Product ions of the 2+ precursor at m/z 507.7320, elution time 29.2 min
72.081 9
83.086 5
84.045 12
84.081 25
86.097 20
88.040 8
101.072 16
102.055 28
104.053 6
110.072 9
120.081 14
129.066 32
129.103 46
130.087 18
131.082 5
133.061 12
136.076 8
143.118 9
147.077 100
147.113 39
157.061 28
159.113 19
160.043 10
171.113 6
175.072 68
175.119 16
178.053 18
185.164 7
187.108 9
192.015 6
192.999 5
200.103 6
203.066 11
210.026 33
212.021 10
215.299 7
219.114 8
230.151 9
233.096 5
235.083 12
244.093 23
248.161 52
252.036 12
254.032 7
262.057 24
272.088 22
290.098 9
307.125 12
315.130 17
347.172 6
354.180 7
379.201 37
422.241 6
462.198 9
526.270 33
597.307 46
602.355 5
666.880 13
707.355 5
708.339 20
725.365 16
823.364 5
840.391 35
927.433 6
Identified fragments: [(147.113, "y1"), (248.161, "y2"), (379.201, "y3"), (526.270, "y4"), (597.307, "y5"), (725.365, "y6"), (840.391, "y7"), (927.433, "y8"), (175.072, "b2"), (290.098, "b3"), (129.103, "y1-H2O"), (130.087, "y1-NH3"), (230.151, "y2-H2O"), (707.355, "y6-H2O"), (708.339, "y6-NH3"), (354.180, "y6-H2O²⁺"), (823.364, "y7-NH3"), (157.061, "b2-H2O"), (272.088, "b3-H2O"), (147.077, "a2"), (200.103, "int. QA"), (203.066, "int. SD"), (219.114, "int. AF"), (233.096, "int. MT"), (244.093, "int. DQ"), (315.130, "int. DQA"), (347.172, "int. QAF"), (462.198, "int. DQAF"), (84.045, "immonium Q-NH3"), (84.081, "immonium K-NH3"), (88.040, "immonium D"), (101.072, "immonium Q"), (104.053, "immonium M"), (120.081, "immonium F")]
Putative peptide: SSDQAFMTK
Certainty: 99%
Precursor error: +0.6 ppm; Explained intensity: 67%; Bond coverage: 8 of 8; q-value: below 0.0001; From protein: Extrinsic protein in photosystem II (Esi_0099_0089, D8LUC2); Taxon: Ectocarpus siliculosus; Measured neutral mass: 1013.449 Da

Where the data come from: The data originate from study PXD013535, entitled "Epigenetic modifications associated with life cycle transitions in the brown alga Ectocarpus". The sample was prepared from Ectocarpus siliculosus. Sample details: strain: Ec32; material: histones from isolated nuclei; extract: acid-extracted histones, SDS-PAGE gel band, protease digest. The peptides result from digestion with trypsin. The peptide ions were fragmented by HCD; the mass spectrometer was Q Exactive HF-X.